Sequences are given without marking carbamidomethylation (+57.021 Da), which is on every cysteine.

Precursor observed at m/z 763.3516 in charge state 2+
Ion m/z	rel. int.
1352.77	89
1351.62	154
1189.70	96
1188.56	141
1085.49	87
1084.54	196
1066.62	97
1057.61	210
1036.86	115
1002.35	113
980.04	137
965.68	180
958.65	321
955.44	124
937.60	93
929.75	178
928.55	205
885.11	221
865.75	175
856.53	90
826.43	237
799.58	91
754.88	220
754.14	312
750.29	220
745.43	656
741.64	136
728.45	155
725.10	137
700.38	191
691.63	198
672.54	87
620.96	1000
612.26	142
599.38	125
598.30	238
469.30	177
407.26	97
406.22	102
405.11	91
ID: IGDREEVEEMYR
Certainty: 0.99
Modifications: none
Chemical formula: C63H100N18O24S
Bonds covered: 9 of 11
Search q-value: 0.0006
Organism: Staphylococcus aureus
Fragment assignments:
- y3, 469.30
- y4, 598.30
- y4 M+1, 599.38
- y9^2, 620.96
- b6, 700.38
- p-H2O^2, 754.14
- b7, 799.58
- y6, 826.43
- b8, 928.55
- y7, 955.44
- b9, 1057.61
- y8, 1084.54
- y8 M+1, 1085.49
- b10, 1188.56
- b10 M+1, 1189.70
- b11, 1351.62
- b11 M+1, 1352.77

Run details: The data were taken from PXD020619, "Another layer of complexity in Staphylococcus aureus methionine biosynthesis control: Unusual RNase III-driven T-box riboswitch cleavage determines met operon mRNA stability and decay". The biological source of the sample is Staphylococcus aureus subsp. aureus str. Newman. Sample conditions: strain: Newman; material: cells; medium: chemically defined medium without methionine; treatment: methionine addition after methionine deprivation; dose: 10 mM methionine. Protease used: trypsin. Fragments were measured at unit resolution, so match them within 0.5 m/z.